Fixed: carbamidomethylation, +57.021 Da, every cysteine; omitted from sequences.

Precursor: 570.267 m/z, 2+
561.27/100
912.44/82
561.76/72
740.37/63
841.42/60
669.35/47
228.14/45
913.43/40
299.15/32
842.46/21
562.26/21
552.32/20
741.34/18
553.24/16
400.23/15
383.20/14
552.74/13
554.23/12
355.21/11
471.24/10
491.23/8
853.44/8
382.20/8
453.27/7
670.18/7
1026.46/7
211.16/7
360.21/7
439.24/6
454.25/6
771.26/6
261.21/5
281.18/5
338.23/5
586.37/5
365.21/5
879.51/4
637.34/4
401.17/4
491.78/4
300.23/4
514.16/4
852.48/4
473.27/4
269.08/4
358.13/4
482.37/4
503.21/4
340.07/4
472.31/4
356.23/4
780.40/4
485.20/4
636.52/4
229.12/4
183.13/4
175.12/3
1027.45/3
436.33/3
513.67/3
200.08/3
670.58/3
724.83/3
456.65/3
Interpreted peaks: 175.12: y1+, 338.23: y2+, 439.24: y3+, 554.23: y4+, 669.35: y5+, 740.37: y6+, 841.42: y7+, 912.44: y8+, 1026.46: y9+, 228.14: b2+, 299.15: b3+, 400.23: b4+, 471.24: b5+, 586.37: b6+, 211.16: b2-NH3+, 281.18: b3-H2O+, 382.20: b4-H2O+, 383.20: b4-NH3+, 453.27: b5-H2O+, 200.08: a2+, 561.27: parent-H2O++, 401.17: b4+ iso1, 472.31: b5+ iso1, 670.18: y5+ iso1, 741.34: y6+ iso1, 842.46: y7+ iso1, 913.43: y8+ iso1, 1027.45: y9+ iso1
Assignment: INATADDTYR
Probability: 99%
PTMs: none | Chemical formula: C47H74N14O19 | Calculated monoisotopic mass: 1138.5255 Da | Intensity explained: 69% | Bond coverage: 9 of 9 | Protein match: Aconitate hydratase B (AB1Y20_016560, A0AB34IB11) | Organism: Prymnesium parvum | Measured neutral mass: 1138.519 Da | Residues the ladder does not order: none

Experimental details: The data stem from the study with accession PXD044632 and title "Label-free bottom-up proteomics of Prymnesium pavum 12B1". In terms of species, the sample is from Prymnesium parvum. Experimental condition: strain: 12B1; material: lyophilized cell pellet; extract: tryptic peptides (urea/SDS lysate). Digest: trypsin. Spectra were acquired by CID fragmentation; the instrument was Orbitrap Fusion. Fragment masses are of low resolution, good to about 0.5 m/z.